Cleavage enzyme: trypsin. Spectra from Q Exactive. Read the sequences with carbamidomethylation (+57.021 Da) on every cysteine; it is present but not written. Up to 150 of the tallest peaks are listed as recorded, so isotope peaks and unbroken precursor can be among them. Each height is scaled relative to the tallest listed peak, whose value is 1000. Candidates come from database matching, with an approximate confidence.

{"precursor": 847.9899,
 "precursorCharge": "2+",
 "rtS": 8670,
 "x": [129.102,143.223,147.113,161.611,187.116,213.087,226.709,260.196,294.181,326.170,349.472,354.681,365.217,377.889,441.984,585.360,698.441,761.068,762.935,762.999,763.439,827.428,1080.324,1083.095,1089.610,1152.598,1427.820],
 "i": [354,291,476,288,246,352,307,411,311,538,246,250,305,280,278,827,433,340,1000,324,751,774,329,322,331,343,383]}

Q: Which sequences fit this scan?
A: GLPPVAAYLDIPDIIK [confident, 99%]

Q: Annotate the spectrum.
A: y1 +K = 147.113, y2 +I = 260.196, y5 +PDI = 585.360, y6 +I = 698.441, y9 +YLD = 1089.610, y13 = 1427.820, y14++ +P = 762.935, b4 = 365.217, y1-H2O = 129.102, int PD = 213.087, int PPV = 294.181, int DIP = 326.170, y14++ M+1 = 763.439

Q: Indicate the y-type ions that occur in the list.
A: y1, y2, y5, y6, y9, y13 and y14.